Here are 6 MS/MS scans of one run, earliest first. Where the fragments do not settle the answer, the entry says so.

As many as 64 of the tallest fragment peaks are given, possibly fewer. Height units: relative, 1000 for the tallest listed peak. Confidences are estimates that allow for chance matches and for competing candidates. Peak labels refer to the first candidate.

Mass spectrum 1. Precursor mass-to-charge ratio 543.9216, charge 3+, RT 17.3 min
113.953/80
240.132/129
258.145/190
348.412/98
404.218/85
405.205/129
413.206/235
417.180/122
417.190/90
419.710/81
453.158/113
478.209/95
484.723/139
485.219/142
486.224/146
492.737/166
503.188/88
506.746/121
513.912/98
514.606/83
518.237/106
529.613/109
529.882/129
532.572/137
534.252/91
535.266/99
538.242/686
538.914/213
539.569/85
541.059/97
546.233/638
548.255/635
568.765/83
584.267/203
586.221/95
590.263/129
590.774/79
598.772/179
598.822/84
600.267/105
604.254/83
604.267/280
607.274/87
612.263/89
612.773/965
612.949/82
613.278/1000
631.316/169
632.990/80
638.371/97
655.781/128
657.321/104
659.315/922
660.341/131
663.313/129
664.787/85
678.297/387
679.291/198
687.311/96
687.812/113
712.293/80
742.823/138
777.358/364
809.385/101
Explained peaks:
- y2-NH3+, 258.15
- b3+, 417.19
- y7++, 486.22
- internal-NQEM, 503.19
- y4-NH3+, 518.24
- y8-NH3++, 534.25
- prec-NH3+++, 538.24
- b4+, 546.23
- b8++, 548.26
- y9-NH3++, 598.77
- b9-NH3++, 604.27
- y9++, 607.27
- b9++, 612.77
- b9++ M+1, 613.28
- b5+, 659.32
- y5+, 663.31
- b10++, 678.30
- y6+, 777.36
Peptide call: RMEELH(cam)NQEMQK
Probability: 90%
Runners-up: none
Monoisotopic mass: 1628.7399 Da
Mass error: +1.9 ppm
Intensity explained: 57%
Bond coverage: 8 of 11
Residues the ladder does not order: R1-E3, Q11-K12

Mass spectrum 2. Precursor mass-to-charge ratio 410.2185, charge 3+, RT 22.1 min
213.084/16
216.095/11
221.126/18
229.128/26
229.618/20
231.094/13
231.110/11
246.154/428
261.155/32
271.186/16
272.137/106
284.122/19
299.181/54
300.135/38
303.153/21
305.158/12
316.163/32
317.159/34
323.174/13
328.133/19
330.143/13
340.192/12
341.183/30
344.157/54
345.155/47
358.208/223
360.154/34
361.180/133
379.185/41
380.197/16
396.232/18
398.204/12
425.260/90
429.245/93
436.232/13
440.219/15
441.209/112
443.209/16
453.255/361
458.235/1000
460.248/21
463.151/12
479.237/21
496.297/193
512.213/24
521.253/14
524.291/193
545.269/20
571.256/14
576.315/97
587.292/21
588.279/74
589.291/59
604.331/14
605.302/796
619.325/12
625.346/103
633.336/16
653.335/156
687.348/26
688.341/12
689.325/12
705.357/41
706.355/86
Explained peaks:
- y2+, 261.16
- a3+, 271.19
- b3+, 299.18
- internal-FAP, 316.16
- y3-NH3+, 341.18
- y3+, 358.21
- b4+, 396.23
- a5+, 425.26
- y4+, 429.25
- b9++, 436.23
- b5+, 453.26
- a6+, 496.30
- b6+, 524.29
- y5+, 576.32
- b7+, 653.34
- y6-H2O+, 687.35
- y6+, 705.36
Peptide call: RAAPGAEFAPNK
Probability: 99%
Runners-up: none
Monoisotopic mass: 1227.6360 Da
Mass error: -1.9 ppm
Intensity explained: 31%
Bond coverage: 8 of 11
Residues the ladder does not order: R1-A3, N11-K12

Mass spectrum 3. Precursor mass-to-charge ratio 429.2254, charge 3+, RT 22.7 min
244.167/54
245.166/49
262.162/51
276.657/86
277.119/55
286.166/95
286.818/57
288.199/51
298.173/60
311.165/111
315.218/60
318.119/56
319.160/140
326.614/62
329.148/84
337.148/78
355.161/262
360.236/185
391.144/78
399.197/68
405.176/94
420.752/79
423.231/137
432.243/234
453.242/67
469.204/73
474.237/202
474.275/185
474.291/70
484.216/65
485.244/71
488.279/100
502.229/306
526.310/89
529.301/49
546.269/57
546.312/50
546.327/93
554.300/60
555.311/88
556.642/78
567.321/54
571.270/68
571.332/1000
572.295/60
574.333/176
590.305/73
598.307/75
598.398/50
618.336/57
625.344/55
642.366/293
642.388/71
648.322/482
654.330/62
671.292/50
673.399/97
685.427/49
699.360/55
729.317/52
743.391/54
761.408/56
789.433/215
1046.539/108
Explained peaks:
- y4++, 286.17
- internal-PGAE, 355.16
- y2+, 360.24
- internal-GAEF, 405.18
- prec-H2O+++, 423.23
- y3+, 474.28
- internal-PGAEF, 502.23
- y4-NH3+, 554.30
- y4+, 571.33
- y10++, 572.30
- y5-NH3+, 625.34
- y5+, 642.37
- y6+, 789.43
- y9+, 1046.54
Peptide call: AAPGAEFAPNK(cam)R
Probability: 75%
Runners-up: something else, 25%

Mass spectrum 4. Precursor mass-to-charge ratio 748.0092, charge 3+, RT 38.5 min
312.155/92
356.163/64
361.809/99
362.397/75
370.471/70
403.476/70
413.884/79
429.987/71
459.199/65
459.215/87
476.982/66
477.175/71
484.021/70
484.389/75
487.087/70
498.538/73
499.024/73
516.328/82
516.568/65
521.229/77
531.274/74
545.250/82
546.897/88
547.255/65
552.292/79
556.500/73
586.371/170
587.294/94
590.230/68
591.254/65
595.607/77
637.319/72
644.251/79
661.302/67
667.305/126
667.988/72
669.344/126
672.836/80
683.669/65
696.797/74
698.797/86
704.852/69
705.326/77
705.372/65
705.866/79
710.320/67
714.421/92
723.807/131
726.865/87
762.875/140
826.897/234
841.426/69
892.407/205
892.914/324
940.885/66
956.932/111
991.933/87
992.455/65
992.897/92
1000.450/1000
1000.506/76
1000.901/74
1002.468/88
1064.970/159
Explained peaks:
- b3-H2O+, 312.16
- b4+, 459.22
- y5+, 586.37
- y16+++, 667.31
- y10++, 669.34
- y11++, 704.85
- y17+++, 710.32
- y6+, 714.42
- y13++, 826.90
- y14++, 892.41
- y14++ M+1, 892.91
- y15++, 956.93
- y16-NH3++, 991.93
- y16++, 1000.45
- y17++, 1064.97
Peptide call: LESEMEDAYH(cam)EHQANLLR
Probability: 35%
Runners-up: LESEMEDAYHEH(cam)QANLLR, 35%; LESEMEDAYHE(cam)HQANLLR, 5%; something else, 25%

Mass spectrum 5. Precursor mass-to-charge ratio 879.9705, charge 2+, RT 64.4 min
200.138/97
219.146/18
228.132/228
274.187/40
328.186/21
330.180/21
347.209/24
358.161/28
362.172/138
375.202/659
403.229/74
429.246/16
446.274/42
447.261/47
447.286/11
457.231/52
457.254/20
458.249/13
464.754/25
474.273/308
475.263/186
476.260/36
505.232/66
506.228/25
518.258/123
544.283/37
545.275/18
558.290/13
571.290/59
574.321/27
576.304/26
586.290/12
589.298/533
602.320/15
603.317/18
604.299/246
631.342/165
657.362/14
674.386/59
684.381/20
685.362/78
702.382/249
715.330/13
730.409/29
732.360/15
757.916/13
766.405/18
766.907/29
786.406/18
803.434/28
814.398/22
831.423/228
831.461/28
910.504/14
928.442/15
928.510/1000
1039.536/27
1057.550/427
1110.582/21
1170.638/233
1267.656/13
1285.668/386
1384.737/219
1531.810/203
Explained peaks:
- a2+, 200.14
- b2+, 228.13
- y2+, 274.19
- internal-VDL, 328.19
- a3+, 347.21
- internal-DLE, 358.16
- internal-FVD, 362.17
- b3+, 375.20
- y3+, 403.23
- a4+, 446.27
- internal-VDLE, 457.23
- y8++, 464.75
- b4+, 474.27
- y4+, 518.26
- b5-H2O+, 571.29
- b5+, 589.30
- y5+, 631.34
- a6+, 674.39
- b6-H2O+, 684.38
- b6+, 702.38
- y6+, 730.41
- y13++, 766.41
- y13++ M+1, 766.91
- a7+, 803.43
- b7+, 831.42
- y7+, 831.46
- y8-H2O+, 910.50
- y8+, 928.51
- y9-H2O+, 1039.54
- y9+, 1057.55
- b10-H2O+, 1110.58
- y10+, 1170.64
- y11-H2O+, 1267.66
- y11+, 1285.67
- y12+, 1384.74
- y13+, 1531.81
Peptide call: (cam)-AVFVDLEPTVIDEVR
Probability: 65%
Runners-up: something else, 35%

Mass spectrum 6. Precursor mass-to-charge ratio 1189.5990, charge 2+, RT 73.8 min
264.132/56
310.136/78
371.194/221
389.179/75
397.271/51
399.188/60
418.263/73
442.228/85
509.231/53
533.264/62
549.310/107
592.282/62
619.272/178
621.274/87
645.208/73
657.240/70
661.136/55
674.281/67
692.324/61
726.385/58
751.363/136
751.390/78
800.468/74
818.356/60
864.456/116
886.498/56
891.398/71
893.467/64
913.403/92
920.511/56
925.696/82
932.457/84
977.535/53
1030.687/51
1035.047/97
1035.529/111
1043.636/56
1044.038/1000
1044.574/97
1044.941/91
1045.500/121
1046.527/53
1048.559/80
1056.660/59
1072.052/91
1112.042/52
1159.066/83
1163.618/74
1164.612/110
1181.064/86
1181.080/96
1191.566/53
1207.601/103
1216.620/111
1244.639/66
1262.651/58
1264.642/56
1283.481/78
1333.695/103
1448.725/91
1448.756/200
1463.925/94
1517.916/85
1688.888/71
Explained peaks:
- a2+, 264.13
- b3+, 389.18
- internal-APTE, 399.19
- y4+, 418.26
- internal-EAQL, 442.23
- y5+, 549.31
- b5+, 619.27
- y7+, 751.36
- b7+, 818.36
- y8+, 864.46
- y9+, 977.54
- y20-H2O++, 1035.05
- y20-NH3++, 1035.53
- y20++, 1044.04
- b9+, 1045.50
- y10+, 1048.56
- y11+, 1163.62
- prec-NH3++, 1181.08
- y12-H2O+, 1244.64
- y12+, 1262.65
- y13+, 1333.70
- y16+, 1688.89
Peptide call: (cam)-YAPTEAQLNAVDALIDSMSLAK
Probability: 75%
Runners-up: something else, 25%

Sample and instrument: Sample from Homo sapiens. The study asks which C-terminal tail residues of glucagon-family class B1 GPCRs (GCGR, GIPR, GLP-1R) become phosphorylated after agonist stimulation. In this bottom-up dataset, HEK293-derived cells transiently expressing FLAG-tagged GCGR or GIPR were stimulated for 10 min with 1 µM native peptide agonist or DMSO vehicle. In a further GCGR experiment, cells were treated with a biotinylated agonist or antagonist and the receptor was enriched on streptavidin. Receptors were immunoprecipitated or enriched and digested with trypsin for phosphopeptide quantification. Recorded for this sample: strain: FreeStyle 293-F; material: cells; treatment: biotinylated GCGR antagonist; dose: 1 µM; time: 10 min. Enzyme: trypsin.